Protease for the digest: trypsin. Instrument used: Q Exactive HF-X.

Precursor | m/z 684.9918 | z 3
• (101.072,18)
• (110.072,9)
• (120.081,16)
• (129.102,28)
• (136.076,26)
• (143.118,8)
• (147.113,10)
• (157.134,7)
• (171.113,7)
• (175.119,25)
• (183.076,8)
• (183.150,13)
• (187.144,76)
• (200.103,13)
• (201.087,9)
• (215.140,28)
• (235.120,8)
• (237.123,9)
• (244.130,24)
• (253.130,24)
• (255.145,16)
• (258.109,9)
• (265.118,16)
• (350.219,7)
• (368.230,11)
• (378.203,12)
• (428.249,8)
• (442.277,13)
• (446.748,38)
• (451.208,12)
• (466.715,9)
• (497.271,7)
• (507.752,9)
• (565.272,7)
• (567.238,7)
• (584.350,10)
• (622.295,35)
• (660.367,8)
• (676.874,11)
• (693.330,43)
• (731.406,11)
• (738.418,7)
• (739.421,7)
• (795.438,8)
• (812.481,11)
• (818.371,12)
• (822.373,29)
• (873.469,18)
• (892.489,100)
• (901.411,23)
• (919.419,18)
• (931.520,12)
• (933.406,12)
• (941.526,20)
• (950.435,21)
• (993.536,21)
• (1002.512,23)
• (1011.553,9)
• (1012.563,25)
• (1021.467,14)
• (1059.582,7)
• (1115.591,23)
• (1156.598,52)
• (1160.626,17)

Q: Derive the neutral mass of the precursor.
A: Evaluating 3 × (m/z − 1.00728) gives 2051.954 Da.

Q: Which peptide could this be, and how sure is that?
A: AEMKTDAATLAQEAGNFER (prob. 99%)

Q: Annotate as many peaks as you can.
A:
101.07: imm. Q
120.08: imm. F
175.12: y1
183.08: b2-H2O
201.09: b2
258.11: internal DAA
451.21: b9-H2O^2
466.72: y8-H2O^2
507.75: b10-H2O^2
565.27: y4
622.30: y5
693.33: y6
818.37: b8
822.37: y7
901.41: b9-H2O
919.42: b9
933.41: y8-NH3
950.44: y8
1021.47: y9
Probable second peptide in the scan: SGVLAEQVAAGPLR, 2+, precursor 684.38. Ions: b3 244.13, b5 428.25, y4 442.28, y6 584.35, y10 1011.55